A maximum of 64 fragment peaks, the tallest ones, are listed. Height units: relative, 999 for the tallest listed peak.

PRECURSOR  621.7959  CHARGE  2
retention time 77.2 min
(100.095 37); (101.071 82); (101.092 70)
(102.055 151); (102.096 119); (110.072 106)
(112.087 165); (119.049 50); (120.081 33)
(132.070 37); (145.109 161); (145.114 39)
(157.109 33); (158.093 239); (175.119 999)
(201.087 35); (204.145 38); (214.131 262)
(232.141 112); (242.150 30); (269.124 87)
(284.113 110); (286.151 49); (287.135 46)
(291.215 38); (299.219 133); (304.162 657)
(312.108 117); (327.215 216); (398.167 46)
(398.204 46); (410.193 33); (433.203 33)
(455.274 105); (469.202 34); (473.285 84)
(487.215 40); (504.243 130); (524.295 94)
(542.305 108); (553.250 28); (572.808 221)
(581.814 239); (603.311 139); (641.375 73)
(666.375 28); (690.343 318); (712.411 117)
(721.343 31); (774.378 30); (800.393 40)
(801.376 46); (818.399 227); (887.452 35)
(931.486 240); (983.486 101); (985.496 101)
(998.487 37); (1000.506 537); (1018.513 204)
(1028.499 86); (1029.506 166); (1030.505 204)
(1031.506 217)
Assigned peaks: 175.119 (y1), 304.162 (y2), 433.203 (y3), 504.243 (y4), 603.311 (y5), 690.343 (y6), 818.399 (y7), 931.486 (y8), 312.108 (b1), 553.250 (b3), 157.109 (y1-H2O), 158.093 (y1-NH3), 286.151 (y2-H2O), 287.135 (y2-NH3), 487.215 (y4-NH3), 800.393 (y7-H2O), 801.376 (y7-NH3), 327.215 (b2-H3PO4), 455.274 (b3-H3PO4), 542.305 (b4-H3PO4), 641.375 (b5-H3PO4), 721.343 (b5-H2O), 712.411 (b6-H3PO4), 284.113 (a1), 572.808 (precursor-H3PO4²⁺), 201.087 (int AE), 242.150 (int LQ), 101.071 (Imm-Q), 102.055 (Imm-E), 112.087 (Imm-R-NH3), 145.109 (intact tag)
Proposed peptides: {"(itraq4)-S(ph)LQSVAEER": 0.99}
Elemental formula: C45[13C]3H84N14[15N]O21P | Matched intensity: 59% | Bonds covered: 8 of 8 | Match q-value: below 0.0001 | Source protein: Large ribosomal subunit protein eL15 (Rpl15, Q9CZM2) | Neutral mass: 1241.577 Da | Order not shown by the fragments: none

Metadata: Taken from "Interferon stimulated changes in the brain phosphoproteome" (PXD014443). Sample from Mus musculus. Urea/thiourea lysis, reduction/alkylation, trypsin digestion, 4-plex iTRAQ labelling, phosphopeptide enrichment into single, multi and non-phosphorylated pools, offline HILIC fractionation (10 fractions), DDA on Q Exactive Plus. Sample conditions: material: primary astrocytes; extract: singly phosphorylated peptides; fraction: 2. Enzyme used for proteolysis: trypsin.